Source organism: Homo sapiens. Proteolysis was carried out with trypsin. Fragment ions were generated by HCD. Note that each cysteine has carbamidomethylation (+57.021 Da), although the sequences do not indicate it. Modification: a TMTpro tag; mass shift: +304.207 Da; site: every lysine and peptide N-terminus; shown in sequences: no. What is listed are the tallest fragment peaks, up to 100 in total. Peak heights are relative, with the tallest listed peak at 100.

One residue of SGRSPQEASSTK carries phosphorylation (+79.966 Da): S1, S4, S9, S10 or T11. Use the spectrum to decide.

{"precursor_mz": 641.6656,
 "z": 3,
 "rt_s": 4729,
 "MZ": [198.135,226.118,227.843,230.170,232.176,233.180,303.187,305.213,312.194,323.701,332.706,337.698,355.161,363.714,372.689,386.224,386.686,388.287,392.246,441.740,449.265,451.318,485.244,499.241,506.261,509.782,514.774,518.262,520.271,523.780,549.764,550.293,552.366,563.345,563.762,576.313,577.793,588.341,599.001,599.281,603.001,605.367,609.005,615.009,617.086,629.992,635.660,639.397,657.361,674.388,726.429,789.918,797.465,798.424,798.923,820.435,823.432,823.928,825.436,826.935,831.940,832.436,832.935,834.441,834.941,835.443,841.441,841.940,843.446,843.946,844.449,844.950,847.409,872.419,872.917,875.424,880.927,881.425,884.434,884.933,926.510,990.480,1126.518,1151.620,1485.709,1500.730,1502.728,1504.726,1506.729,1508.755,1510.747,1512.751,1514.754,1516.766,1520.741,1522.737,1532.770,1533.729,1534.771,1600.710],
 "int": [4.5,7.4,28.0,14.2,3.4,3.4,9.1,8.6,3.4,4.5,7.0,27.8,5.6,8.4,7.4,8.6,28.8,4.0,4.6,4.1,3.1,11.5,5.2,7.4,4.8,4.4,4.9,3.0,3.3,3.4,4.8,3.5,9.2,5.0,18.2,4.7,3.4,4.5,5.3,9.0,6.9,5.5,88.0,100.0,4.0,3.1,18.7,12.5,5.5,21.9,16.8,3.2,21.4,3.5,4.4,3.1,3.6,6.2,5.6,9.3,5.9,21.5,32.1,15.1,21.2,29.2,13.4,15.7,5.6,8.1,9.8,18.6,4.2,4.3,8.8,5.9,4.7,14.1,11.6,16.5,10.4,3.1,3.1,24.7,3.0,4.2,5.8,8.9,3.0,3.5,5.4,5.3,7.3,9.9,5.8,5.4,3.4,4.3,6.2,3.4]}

What is seen for b3^2 at 303.187, b1 at 392.246 and b3 at 605.367 fits S4 and does not fit S1. The modification must be on S4, not on S9, to fit b4^2 at 386.686, y5 at 797.465 and y8 at 1151.620. When tested against b4^2 at 386.686, y5 at 797.465 and y8 at 1151.620, the placement at S4 holds and the placement at S10 does not. Localized to S4: SGRS[Phospho]PQEASSTK.

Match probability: 0.99
Fragment annotation: 303.187: b3^2; 305.213: tag ion; 337.698: b4-H3PO4^2; 355.161: internal PQE; 386.224: b5-H3PO4^2; 386.686: b4^2; 392.246: b1; 449.265: b2; 451.318: y1; 499.241: b6^2; 514.774: b7-H3PO4^2; 550.293: b8-H3PO4^2; 552.366: y2; 563.762: b7^2; 576.313: y8^2; 588.341: b3-NH3; 599.281: b8^2; 605.367: b3; 609.005: precursor-H3PO4^3; 635.660: precursor-H2O^3; 639.397: y3; 674.388: b4-H3PO4; 726.429: y4; 797.465: y5; 926.510: y6; 1126.518: b7; 1151.620: y8